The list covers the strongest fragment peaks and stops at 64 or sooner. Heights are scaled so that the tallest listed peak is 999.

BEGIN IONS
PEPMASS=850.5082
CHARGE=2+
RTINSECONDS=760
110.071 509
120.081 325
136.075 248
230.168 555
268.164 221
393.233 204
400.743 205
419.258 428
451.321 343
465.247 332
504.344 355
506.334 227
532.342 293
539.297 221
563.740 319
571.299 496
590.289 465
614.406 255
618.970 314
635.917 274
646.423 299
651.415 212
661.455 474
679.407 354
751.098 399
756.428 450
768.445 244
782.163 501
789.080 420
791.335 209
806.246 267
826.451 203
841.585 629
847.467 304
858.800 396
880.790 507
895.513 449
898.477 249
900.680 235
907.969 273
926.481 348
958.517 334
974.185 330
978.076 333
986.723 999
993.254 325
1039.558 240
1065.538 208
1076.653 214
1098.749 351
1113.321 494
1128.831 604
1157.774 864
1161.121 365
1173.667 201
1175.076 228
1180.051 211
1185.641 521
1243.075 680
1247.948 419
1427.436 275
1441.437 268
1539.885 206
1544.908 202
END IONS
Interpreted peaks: immonium F (120.081) | b1 (419.258) | y1 (451.321) | a2 (504.344) | b2 (532.342) | a3 (651.415) | y3 (661.455) | b3 (679.407) | a5 (898.477) | b5 (926.481) | b6 (1039.558)
Shortlist:
  (tmtpro)-NIFSC(cam)LPLK(tmtpro) - 0.90
Modifications: a TMTpro tag on the N-terminus, carbamidomethylation on C5 and a TMTpro tag on K9
Chemical formula: C66[13C]14H132N14[15N]4O19S
Precursor error: +1.8 ppm
Share of listed intensity explained: 16%
Bond coverage: 6 of 8
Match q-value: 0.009
Source protein: Epoxide hydrolase 4 (EPHX4, Q8IUS5)
Stretches of unproven order: S4-C5, P7-L8

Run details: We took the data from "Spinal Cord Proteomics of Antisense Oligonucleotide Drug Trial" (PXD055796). The sample was prepared from Homo sapiens. Sample conditions: run type: fraction series; material: spinal cord tissue; extract: high-pH reversed-phase peptide fraction; fraction: 43. Protein digestion was performed with trypsin. How were the spectra acquired? On Orbitrap Astral, using HCD.